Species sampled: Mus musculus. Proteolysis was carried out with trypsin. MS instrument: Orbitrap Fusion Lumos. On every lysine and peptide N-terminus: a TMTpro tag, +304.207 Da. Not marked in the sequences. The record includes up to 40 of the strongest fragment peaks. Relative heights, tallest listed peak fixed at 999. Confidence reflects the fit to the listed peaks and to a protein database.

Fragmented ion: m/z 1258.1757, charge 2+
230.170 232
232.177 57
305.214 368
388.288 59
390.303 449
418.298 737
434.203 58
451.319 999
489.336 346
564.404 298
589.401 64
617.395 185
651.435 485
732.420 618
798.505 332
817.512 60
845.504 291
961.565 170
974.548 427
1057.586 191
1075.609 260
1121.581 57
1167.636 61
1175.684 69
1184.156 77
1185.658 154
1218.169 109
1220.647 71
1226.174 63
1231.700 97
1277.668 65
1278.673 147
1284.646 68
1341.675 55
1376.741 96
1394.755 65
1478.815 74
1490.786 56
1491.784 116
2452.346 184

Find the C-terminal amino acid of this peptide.
It is lysine (K).

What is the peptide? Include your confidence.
{"IAQDLEM(ox)YGVNYFSIK": "99%"}

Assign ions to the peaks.
305.214 whole tag, 390.303 a1, 418.298 b1, 434.203 internal-YGVN, 451.319 y1, 489.336 b2, 564.404 y2, 589.401 a3, 617.395 b3, 651.435 y3, 732.420 b4, 798.505 y4, 817.512 a5, 845.504 b5, 961.565 y5, 974.548 b6, 1057.586 b7-CH4SO, 1075.609 y6, 1121.581 b7, 1220.647 b8-CH4SO, 1226.174 prec-CH4SO 2+, 1231.700 y8, 1277.668 b9-CH4SO, 1284.646 b8, 1341.675 b9, 1376.741 y9-H2O, 1394.755 y9, 1490.786 b11-CH4SO